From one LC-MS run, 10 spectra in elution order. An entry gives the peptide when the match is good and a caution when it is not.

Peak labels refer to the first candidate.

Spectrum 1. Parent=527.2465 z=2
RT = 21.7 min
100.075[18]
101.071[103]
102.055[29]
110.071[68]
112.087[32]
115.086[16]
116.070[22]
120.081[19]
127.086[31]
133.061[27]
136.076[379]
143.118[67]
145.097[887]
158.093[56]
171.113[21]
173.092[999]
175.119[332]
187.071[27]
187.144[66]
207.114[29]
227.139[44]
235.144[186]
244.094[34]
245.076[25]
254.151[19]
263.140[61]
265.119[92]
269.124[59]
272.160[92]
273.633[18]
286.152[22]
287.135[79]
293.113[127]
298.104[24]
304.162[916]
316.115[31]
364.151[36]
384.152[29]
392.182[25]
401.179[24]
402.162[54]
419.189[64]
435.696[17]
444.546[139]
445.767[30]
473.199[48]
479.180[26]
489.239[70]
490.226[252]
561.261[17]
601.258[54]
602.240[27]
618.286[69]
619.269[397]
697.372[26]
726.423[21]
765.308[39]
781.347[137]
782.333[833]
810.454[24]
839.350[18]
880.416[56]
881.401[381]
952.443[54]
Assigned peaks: immonium E 102.055 | immonium R-NH3 112.087 | immonium Y 136.076 | int. AV-CO 143.118 | a(2) 145.097 | y(1)-NH3 158.093 | int. AV 171.113 | b(2) 173.092 | y(1) 175.119 | int. AN(+0.98) 187.071 | int. VY-CO 235.144 | int. N(+0.98)E 245.076 | b(3)-H2O 254.151 | int. VY 263.140 | int. YE-CO 265.119 | b(3) 272.160 | y(2)-H2O 286.152 | y(2)-NH3 287.135 | int. YE 293.113 | int. EAN(+0.98)-H2O 298.104 | y(2) 304.162 | int. EAN(+0.98) 316.115 | int. YEA 364.151 | int. VYE 392.182 | y(3)-H2O 401.179 | y(3)-NH3 402.162 | y(3) 419.189 | y(4)-NH3 473.199 | int. YEAN(+0.98) 479.180 | y(4) 490.226 | y(5)-H2O 601.258 | y(5)-NH3 602.240 | y(5) 619.269 | y(6)-NH3 765.308 | y(6) 782.333 | y(7) 881.401 | y(8) 952.443
ID: TAVYEAN(+0.98)ER
Probability: 0.99
Mass error: +0.9 ppm | Residues whose order the peaks leave open: none

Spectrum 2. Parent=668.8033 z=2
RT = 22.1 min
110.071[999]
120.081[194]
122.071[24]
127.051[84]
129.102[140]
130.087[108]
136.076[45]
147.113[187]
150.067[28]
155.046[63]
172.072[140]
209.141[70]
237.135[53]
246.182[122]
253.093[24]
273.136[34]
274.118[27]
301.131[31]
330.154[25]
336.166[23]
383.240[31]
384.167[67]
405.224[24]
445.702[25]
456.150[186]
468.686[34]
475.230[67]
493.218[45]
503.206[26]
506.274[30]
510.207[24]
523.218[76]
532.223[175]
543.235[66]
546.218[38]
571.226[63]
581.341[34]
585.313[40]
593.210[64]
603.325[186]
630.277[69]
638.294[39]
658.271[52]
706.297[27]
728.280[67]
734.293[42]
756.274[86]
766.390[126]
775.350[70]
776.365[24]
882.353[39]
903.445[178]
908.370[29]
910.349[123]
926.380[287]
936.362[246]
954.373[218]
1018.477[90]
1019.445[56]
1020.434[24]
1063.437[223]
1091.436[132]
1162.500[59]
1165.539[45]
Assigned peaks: none
ID: unidentified

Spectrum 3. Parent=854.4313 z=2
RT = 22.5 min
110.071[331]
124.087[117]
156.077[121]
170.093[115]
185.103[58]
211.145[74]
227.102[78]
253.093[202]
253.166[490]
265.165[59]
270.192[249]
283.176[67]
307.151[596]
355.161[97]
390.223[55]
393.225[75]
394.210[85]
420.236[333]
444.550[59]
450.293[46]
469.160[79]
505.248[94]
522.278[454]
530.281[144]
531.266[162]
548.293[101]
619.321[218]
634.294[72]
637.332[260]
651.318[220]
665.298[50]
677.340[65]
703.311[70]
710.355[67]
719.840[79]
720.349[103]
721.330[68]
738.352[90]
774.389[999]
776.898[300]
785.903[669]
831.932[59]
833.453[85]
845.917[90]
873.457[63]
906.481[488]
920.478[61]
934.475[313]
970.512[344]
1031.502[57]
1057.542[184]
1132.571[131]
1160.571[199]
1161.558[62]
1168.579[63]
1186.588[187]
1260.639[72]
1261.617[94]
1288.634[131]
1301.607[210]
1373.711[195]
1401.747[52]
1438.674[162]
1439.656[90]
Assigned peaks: none
ID: not identified

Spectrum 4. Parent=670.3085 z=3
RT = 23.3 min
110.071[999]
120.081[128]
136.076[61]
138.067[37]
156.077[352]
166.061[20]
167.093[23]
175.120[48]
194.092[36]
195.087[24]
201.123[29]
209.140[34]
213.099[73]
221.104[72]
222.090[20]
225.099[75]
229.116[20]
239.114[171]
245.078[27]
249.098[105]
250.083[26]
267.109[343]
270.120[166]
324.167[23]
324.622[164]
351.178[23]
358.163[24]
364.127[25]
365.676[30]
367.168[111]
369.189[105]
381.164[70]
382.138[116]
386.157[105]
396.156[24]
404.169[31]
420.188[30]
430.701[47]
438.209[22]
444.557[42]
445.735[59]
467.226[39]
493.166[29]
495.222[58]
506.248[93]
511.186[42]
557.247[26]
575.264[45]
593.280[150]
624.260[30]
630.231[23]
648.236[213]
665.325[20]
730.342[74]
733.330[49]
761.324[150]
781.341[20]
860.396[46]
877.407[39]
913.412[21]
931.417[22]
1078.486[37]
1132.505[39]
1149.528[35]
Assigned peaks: immonium H 110.071 | immonium F 120.081 | y(1)-H2O 138.067 | y(1) 156.077 | y(2)-H2O 195.087 | y(2) 213.099 | int. HS 225.099 | a(2) 239.114 | int. ED 245.078 | b(2)-H2O 249.098 | b(2) 267.109 | y(3) 270.120 | int. SHV 324.167 | b(5)^2 324.622 | y(4)-H2O 351.178 | int. EDI 358.163 | int. HED-H2O 364.127 | y(7)^2 365.676 | y(4) 369.189 | b(6)^2 381.164 | int. HED 382.138 | b(3)-H2O 386.157 | b(3) 404.169 | int. ASNF 420.188 | b(7)^2 430.701 | int. HEDI 495.222 | y(5) 506.248 | y(11)^2 575.264 | y(6) 593.280 | b(5)-H2O 630.231 | b(5) 648.236 | y(7) 730.342 | a(6) 733.330 | b(6) 761.324 | b(7) 860.396 | y(8) 877.407 | b(8)-H2O 913.412 | y(10) 1078.486 | b(10) 1132.505 | y(11) 1149.528
ID: HEHEDIVASNFHSHVGGH
Probability: 0.99
Mass error: +5.0 ppm | Protein match: Putative nickel-responsive regulator (nikR, A0A558G1C1) | Protein positions: 77-94 | Organism: Haloferax volcanii | Residues whose order the peaks leave open: H1-E2, E4-D5, S9-N10

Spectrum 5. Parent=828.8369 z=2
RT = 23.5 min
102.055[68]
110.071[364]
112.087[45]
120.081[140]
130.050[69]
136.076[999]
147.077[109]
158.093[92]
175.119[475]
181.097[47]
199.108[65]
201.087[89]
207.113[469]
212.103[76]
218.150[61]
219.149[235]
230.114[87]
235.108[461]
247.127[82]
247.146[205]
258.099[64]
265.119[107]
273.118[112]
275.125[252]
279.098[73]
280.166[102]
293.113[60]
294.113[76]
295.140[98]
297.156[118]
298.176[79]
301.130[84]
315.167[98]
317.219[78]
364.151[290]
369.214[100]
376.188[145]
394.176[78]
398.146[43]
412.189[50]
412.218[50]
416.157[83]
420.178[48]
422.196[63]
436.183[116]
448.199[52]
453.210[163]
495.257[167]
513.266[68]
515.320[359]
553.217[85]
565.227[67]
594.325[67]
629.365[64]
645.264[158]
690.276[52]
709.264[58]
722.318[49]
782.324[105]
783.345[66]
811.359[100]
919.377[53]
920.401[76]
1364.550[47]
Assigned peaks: none
ID: not identified

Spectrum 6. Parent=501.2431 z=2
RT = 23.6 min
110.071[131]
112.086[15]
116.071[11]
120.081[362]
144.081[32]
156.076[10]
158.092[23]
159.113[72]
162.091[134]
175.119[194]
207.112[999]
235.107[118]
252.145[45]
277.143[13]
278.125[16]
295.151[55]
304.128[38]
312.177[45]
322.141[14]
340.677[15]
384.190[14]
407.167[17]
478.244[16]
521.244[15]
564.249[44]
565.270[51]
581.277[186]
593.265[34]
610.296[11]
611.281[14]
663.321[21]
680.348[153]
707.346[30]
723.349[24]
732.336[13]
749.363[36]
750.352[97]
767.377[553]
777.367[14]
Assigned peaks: immonium H 110.071 | immonium R-NH3 112.086 | immonium F 120.081 | y(1)-NH3 158.092 | y(1) 175.119 | a(2) 207.112 | b(2) 235.107 | y(2)-NH3 295.151 | b(3)-H2O 304.128 | y(2) 312.177 | b(3) 322.141 | y(6)^2 340.677 | y(7)^2 384.190 | int. D(-18.01)TAH 407.167 | y(5)-NH3 564.249 | y(5) 581.277 | y(6)-NH3 663.321 | y(6) 680.348 | y(7)-H2O 749.363 | y(7)-NH3 750.352 | y(7) 767.377
ID: SFSVD(-18.01)TAHR
Probability: 0.65
Lower-ranked matches: SFSVDT(-18.01)AHR 0.25
The site of the modification is ambiguous.
Protein match: Dihydrofolate reductase HdrA (hdrA, P15093) | Protein positions: 70-78 | Organism: Haloferax volcanii

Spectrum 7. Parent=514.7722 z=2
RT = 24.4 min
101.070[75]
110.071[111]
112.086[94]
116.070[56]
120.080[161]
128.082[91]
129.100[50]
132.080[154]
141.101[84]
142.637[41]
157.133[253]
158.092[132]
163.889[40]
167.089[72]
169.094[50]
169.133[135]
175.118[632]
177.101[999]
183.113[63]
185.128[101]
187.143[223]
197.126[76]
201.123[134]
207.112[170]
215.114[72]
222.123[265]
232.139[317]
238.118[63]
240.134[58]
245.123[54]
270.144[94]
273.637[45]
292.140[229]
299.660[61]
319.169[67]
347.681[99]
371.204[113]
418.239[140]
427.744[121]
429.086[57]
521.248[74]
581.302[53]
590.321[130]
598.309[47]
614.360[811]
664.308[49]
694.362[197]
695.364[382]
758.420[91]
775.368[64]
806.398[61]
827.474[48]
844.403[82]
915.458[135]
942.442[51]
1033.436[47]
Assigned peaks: immonium R-NH3 112.086 | a(2) 157.133 | y(1)-NH3 158.092 | y(1) 175.118 | b(2) 185.128 | y(2)-NH3 215.114 | y(2) 232.139 | y(3) 319.169 | y(4) 418.239 | y(6) 614.360 | y(8) 844.403 | y(9) 915.458
ID: IADDPVVSGR
Probability: 0.75

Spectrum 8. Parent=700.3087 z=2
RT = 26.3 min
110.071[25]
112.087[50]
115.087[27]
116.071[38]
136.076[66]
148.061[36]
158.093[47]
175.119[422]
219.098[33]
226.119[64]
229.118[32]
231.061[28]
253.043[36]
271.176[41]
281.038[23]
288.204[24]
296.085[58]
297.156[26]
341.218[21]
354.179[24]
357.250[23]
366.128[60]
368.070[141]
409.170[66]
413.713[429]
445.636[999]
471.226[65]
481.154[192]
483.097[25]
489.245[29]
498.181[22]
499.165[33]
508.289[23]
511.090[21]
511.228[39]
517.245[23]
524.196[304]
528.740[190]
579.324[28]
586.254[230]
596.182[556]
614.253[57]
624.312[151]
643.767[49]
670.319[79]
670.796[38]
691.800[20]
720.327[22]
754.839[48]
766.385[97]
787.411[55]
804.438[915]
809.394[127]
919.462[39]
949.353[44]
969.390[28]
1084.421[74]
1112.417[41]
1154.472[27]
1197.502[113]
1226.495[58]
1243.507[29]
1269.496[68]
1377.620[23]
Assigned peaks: immonium R-NH3 112.087 | immonium Y 136.076 | y(1)-NH3 158.093 | y(1) 175.119 | int. PQ 226.119 | b(2) 229.118 | int. DD 231.061 | int. DD(+21.98) 253.043 | y(2)-NH3 271.176 | y(2) 288.204 | int. PQA 297.156 | int. PQAG 354.179 | b(3) 366.128 | int. DD(+21.98)D 368.070 | b(4) 481.154 | int. DD(+21.98)DD 483.097 | y(4) 508.289 | y(5) 579.324 | y(10)^2 586.254 | b(5) 596.182 | y(11)^2 643.767 | parent-NH3^2 691.800 | y(7)-NH3 787.411 | y(7) 804.438 | y(8) 919.462 | b(9) 949.353 | a(10) 1084.421 | b(10) 1112.417 | y(10)-NH3 1154.472 | y(11)-NH3 1269.496
ID: IDDDDPQAGYLR with a sodium ion in place of a proton (+21.982 Da) (unlocalised)
Probability: 0.90

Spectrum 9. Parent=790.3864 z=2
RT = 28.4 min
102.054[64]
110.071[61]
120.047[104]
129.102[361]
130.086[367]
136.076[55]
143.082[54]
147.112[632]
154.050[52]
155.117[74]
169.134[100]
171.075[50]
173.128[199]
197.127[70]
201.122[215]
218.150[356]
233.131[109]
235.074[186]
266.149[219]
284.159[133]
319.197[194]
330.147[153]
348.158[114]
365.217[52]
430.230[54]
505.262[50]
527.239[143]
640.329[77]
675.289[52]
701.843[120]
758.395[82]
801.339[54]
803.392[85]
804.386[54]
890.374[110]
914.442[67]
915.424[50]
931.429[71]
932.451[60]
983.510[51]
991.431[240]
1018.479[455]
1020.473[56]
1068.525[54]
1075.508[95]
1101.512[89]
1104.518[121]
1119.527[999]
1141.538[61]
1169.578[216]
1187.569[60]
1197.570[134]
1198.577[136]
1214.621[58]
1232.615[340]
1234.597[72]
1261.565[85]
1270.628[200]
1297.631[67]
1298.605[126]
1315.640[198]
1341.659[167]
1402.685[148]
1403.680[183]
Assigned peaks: y(1)-H2O 129.102 | y(1)-NH3 130.086 | immonium Y 136.076 | y(1) 147.112 | a(2) 173.128 | b(2) 201.122 | y(2) 218.150 | int. SM(+15.99) 235.074 | b(3)-CH4SO 284.159 | y(3) 319.197 | b(3)-H2O 330.147 | b(3) 348.158 | int. ITSQ 430.230 | y(5) 527.239 | y(6) 640.329 | y(7) 803.392 | y(9) 1018.479 | y(10)-H2O 1101.512 | y(10) 1119.527 | b(11)-CH4SO 1197.570 | b(11)-CH4SO isotope 1198.577 | y(11) 1232.615 | b(11) 1261.565 | y(12)-CH4SO 1315.640 | y(13)-CH4SO 1402.685 | y(13)-CH4SO isotope 1403.680
ID: LSM(+15.99)ITSQYLGETAK, carrying a sodium ion in place of a proton (+21.982 Da) at an undetermined site
Probability: 0.90

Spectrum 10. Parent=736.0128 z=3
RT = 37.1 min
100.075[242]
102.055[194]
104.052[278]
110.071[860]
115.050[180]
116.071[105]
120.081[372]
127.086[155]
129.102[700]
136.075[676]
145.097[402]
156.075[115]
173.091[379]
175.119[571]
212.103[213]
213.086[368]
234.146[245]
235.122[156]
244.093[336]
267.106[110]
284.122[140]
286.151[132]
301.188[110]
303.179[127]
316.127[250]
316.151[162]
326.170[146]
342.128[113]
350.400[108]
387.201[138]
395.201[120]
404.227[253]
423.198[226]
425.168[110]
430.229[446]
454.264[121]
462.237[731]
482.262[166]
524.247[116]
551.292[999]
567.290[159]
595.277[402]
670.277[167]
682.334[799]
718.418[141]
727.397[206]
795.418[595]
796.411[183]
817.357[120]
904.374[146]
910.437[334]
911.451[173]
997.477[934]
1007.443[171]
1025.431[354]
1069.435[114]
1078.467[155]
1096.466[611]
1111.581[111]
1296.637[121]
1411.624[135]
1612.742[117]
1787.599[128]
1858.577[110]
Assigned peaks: immonium E 102.055 | immonium M 104.052 | immonium H 110.071 | immonium F 120.081 | a(2) 145.097 | b(2) 173.091 | y(1) 175.119 | b(3)-H2O 212.103 | y(2)-NH3 286.151 | y(2) 303.179 | int. PW(+31.99) 316.127 | int. ISD 316.151 | y(3)-NH3 387.201 | y(3) 404.227 | int. GVEH 423.198 | y(4) 551.292 | a(6) 567.290 | b(6) 595.277 | y(5) 682.334 | y(6) 795.418 | y(7) 910.437 | y(8) 997.477 | b(18)-H2O^2 1007.443 | b(9) 1025.431 | b(10)-H2O 1078.467 | b(10) 1096.466 | y(11) 1296.637 | b(13) 1411.624
ID: ATGVEHPW(+31.99)DAISDLMFTQR
Probability: 0.85
Mass error: +0.2 ppm | Residues whose order the peaks leave open: A1-T2, G3-H6, P7-W8

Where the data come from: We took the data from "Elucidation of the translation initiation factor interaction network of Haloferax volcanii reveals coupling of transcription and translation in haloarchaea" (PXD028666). Derived from Haloferax volcanii. The study maps the protein-protein interaction network of archaeal translation initiation factors and RNA polymerase subunits in Haloferax volcanii. N-terminally His6-tagged baits were overproduced in deletion or wild-type strains, affinity isolated under high salt, and co-isolated proteins identified by LC-MS/MS, with DHFR-overproducing and empty-vector strains as negative controls, in three biological replicates. Sample conditions: material: cytoplasmic extract, nickel affinity eluate; extract: His6-tag co-affinity isolation, tryptic digest. The peptides come from proteins digested with trypsin. These are HCD spectra acquired on LTQ Orbitrap Velos.